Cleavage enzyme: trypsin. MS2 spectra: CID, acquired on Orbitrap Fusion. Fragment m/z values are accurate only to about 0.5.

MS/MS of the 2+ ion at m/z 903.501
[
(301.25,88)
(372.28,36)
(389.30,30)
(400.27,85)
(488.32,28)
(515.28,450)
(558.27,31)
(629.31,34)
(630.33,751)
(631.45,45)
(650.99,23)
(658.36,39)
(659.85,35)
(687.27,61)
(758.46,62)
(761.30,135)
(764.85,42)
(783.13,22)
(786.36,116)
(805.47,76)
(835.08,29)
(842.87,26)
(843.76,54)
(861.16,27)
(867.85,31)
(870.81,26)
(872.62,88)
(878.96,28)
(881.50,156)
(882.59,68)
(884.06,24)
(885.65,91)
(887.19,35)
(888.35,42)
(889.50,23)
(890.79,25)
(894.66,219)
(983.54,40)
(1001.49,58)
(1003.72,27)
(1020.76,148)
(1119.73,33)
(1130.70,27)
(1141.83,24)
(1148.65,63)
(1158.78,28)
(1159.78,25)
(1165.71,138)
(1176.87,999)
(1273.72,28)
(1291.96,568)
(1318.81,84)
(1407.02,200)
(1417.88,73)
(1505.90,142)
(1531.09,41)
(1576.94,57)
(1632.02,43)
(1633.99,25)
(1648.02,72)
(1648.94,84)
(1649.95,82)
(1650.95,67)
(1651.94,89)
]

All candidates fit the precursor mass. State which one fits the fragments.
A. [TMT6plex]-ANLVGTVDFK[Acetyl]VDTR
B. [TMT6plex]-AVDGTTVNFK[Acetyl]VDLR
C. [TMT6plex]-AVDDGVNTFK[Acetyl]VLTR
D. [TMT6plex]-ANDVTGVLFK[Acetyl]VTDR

C
Matched b and y ions stand at 5 for A, 7 for B, 23 for C and 5 for D.

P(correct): 99%
Labelled peaks: 301.25 [b1], 389.30 [y3], 400.27 [b2], 488.32 [y4], 515.28 [b3], 630.33 [b4], 631.45 [b4 iso1], 658.36 [y5], 687.27 [b5], 758.46 [a6], 786.36 [b6], 805.47 [y6], 872.62 [a7], 894.66 [precursor-H2O++], 983.54 [b8-H2O], 1001.49 [b8], 1003.72 [y8-NH3], 1020.76 [y8], 1119.73 [y9], 1130.70 [b9-H2O], 1148.65 [b9], 1158.78 [y10-H2O], 1176.87 [y10], 1273.72 [y11-H2O], 1291.96 [y11], 1318.81 [b10], 1407.02 [y12], 1417.88 [b11], 1505.90 [y13], 1531.09 [b12], 1632.02 [b13]